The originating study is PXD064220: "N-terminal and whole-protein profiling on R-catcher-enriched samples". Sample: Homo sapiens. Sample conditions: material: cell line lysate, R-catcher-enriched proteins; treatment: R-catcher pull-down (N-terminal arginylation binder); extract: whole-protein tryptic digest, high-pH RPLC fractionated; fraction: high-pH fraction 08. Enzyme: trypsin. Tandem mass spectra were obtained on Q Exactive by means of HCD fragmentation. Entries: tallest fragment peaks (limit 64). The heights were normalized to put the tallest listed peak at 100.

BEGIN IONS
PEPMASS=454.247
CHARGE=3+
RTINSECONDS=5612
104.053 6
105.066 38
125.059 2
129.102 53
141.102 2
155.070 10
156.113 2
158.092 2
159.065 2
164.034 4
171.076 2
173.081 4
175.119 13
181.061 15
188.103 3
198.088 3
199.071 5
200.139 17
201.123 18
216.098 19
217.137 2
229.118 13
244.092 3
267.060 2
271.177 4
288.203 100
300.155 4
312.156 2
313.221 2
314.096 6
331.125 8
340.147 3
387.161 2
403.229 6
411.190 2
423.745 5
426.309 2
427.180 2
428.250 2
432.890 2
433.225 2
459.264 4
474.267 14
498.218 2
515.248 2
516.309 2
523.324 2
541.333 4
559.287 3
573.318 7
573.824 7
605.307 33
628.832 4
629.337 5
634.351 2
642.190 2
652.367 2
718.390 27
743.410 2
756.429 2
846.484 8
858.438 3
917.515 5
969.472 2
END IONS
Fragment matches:
* 104.053 = imm(M)
* 158.092 = y1-NH3
* 175.119 = y1
* 188.103 = a2
* 198.088 = b2-H2O
* 199.071 = b2-NH3
* 200.139 = int. AK
* 201.123 = int. DL-CO
* 216.098 = b2
* 229.118 = int. DL
* 244.092 = int. QD
* 271.177 = y2-NH3
* 288.203 = y2
* 300.155 = int. DLA
* 313.221 = int. LAK
* 314.096 = b3-NH3
* 331.125 = b3
* 403.229 = y3
* 423.745 = y7++
* 426.309 = int. LAKI
* 427.180 = b4-NH3
* 428.250 = int. DLAK
* 459.264 = y8++
* 474.267 = y4
* 498.218 = b5-NH3
* 515.248 = b5
* 573.318 = y10++
* 573.824 = y10++ isotope
* 605.307 = y5
* 628.832 = y11-NH3++
* 629.337 = y11-NH3++ isotope
* 718.390 = y6
* 756.429 = b7
* 846.484 = y7
* 917.515 = y8
Possible sequences:
1. SQDLAKIMADIR (confidence 99%)
Chemical formula: C57H101N17O19S | Theoretical neutral mass: 1359.7180 Da | Explained intensity: 68% | Bond coverage: 10 of 11 | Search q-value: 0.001 | Protein match: Keratin, type I cytoskeletal 18 (KRT18, P05783) | Species: Homo sapiens | Precursor neutral mass: 1359.719 Da | Order not shown by the fragments: S1-Q2